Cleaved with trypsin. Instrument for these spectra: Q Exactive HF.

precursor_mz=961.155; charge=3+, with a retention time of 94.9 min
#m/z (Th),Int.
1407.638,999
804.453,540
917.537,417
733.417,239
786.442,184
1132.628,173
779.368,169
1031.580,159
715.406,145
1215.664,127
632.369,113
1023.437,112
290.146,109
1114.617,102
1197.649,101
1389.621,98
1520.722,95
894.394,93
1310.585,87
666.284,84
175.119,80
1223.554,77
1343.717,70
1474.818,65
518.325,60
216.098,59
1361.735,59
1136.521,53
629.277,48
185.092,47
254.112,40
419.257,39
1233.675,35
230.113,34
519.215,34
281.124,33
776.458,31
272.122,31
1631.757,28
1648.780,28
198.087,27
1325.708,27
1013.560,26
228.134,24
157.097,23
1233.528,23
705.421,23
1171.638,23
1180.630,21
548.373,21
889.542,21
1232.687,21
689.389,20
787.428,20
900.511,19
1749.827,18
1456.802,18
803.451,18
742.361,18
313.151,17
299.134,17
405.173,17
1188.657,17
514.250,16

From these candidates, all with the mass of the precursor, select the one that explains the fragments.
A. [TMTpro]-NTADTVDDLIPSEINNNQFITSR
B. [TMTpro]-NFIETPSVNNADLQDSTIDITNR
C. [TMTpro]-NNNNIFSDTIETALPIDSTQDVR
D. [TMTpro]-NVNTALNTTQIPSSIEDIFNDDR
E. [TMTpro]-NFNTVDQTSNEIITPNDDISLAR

Answer: D
Count of matched b and y ions: 3 for A, 2 for B, 2 for C, 26 for D and 2 for E.

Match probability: 99%
Labelled peaks: 175.119 y1, 290.146 y2, 405.173 y3, 519.215 y4, 666.284 y5, 779.368 y6, 894.394 y7, 1023.437 y8, 1136.521 y9, 1223.554 y10, 1310.585 y11, 1407.638 y12, 1520.722 y13, 1648.780 y14, 1749.827 y15, 419.257 b1, 518.325 b2, 632.369 b3, 733.417 b4, 804.453 b5, 917.537 b6, 1031.580 b7, 1132.628 b8, 1233.675 b9, 1361.735 b10, 1474.818 b11, 1389.621 y12-H2O, 1631.757 y14-NH3, 715.406 b4-H2O, 786.442 b5-H2O, 787.428 b5-NH3, 900.511 b6-NH3, 1114.617 b8-H2O, 1215.664 b9-H2O, 1343.717 b10-H2O, 1456.802 b11-H2O, 705.421 a4, 776.458 a5, 889.542 a6, 157.097 internal PS-CO, 185.092 internal PS, 198.087 internal NT-H2O, 216.098 internal NT, 228.134 internal LN, 230.113 internal TQ, 254.112 internal PSS-H2O, 272.122 internal PSS, 514.250 internal PSSIE, 629.277 internal PSSIED